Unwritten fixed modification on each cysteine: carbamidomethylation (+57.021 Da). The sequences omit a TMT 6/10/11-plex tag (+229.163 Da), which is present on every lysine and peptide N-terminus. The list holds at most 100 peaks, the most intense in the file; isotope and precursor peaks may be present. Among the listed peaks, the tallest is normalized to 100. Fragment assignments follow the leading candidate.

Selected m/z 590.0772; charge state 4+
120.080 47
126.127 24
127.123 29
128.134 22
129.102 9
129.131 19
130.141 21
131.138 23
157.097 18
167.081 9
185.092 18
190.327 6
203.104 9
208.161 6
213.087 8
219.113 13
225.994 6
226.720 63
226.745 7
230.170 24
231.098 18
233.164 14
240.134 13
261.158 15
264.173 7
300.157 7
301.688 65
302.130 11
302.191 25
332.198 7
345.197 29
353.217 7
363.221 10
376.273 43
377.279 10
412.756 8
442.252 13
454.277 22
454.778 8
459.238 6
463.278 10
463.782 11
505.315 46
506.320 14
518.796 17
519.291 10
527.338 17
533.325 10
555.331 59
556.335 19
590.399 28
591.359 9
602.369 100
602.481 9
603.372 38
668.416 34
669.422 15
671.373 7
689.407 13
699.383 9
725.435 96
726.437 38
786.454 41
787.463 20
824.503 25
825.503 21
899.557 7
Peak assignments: y1 +K 376.27, y2 +E 505.32, y3 +P 602.37, y3(2+) 301.69, y4 +S 689.41, y5 +P 786.45, b1 +D 345.20, b2 +P 442.25, b3 +I 555.33, b4 +L 668.42, b5 +G 725.44, b6 +V 824.50, a3 527.34, internal GV-CO 129.10, internal GV 157.10, internal PS-H2O 167.08, internal PS 185.09, internal TE-CO 203.10, internal DP 213.09, internal AF 219.11, internal TE 231.10, internal FL-CO 233.16, internal FL 261.16, internal LAD 300.16, internal TEA 302.13, internal AFL 332.20, F immonium 120.08, cleaved tag 230.17, reporter 126.13, reporter 127.12, reporter 128.13, reporter 129.13, reporter 130.14, reporter 131.14, y3(2+) isotope 302.19, y1 isotope 377.28, y2 isotope 506.32, b3 isotope 556.34, y3 isotope 603.37, b4 isotope 669.42, b5 isotope 726.44, y5 isotope 787.46, b6 isotope 825.50
Leading candidate: DPILGVTEAFLADPSPEK
Reliability: confident, 99%
Modified residues: only the fixed ones
Formula: C102[13C]8H175N21[15N]2O33
Monoisotopic mass: 2356.2932 Da
Precursor error: -5.7 ppm
Backbone bonds with an ion: 11 of 17
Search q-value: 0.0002

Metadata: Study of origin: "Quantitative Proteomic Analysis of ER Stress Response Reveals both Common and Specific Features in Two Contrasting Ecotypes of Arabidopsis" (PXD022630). The sample was sourced from Arabidopsis thaliana. The study compares the proteome response to endoplasmic reticulum stress, induced by tunicamycin, in seedlings of two Arabidopsis ecotypes (Col and Ler) differing in stress sensitivity, with a bzip28 bzip60 double mutant in the Col background as a further control. Untreated and treated seedlings were analysed in three biological replicates using TMT isobaric labelling, so each run holds a mix of conditions. Conditions of this sample: material: whole seedlings. The proteins had been digested by trypsin. Instrument: Q Exactive (fragmentation by HCD).